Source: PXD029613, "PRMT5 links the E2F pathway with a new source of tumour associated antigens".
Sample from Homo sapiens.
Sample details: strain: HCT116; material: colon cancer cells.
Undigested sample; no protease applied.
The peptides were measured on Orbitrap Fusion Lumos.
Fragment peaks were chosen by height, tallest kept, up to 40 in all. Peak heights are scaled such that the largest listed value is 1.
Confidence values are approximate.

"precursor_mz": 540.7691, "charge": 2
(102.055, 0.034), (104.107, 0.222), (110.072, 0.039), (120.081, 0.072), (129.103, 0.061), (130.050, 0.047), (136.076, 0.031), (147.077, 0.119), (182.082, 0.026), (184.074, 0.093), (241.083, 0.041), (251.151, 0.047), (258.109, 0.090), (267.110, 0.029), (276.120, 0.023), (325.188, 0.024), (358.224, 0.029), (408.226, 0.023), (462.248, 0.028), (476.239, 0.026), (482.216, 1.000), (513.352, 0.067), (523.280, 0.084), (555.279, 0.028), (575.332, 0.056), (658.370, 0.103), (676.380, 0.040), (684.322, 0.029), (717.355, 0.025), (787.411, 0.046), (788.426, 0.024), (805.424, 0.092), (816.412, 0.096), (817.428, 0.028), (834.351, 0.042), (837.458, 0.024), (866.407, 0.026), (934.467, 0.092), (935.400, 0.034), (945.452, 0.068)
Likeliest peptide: HLPNLTEEQ, probability 99%
Molecular formula: C46H73N13O17 | Bond coverage: 6 of 8 | Source protein: Immunoglobulin G-binding protein A (spa, P38507) | Location: 287-295 | Observed mass: 1079.524 Da | Stretches of unproven order: H1-L2, P3-N4
Explained peaks: 102.055 E immonium, 110.072 H immonium, 130.050 y1-17, 147.077 y1, 251.151 b2, 258.109 y2-18, 276.120 y2, 325.188 LPN internal, 462.248 b4, 555.279 PNLTE internal, 575.332 b5, 658.370 b6-18, 676.380 b6, 684.322 PNLTEE internal, 787.411 b7-18, 805.424 b7, 934.467 b8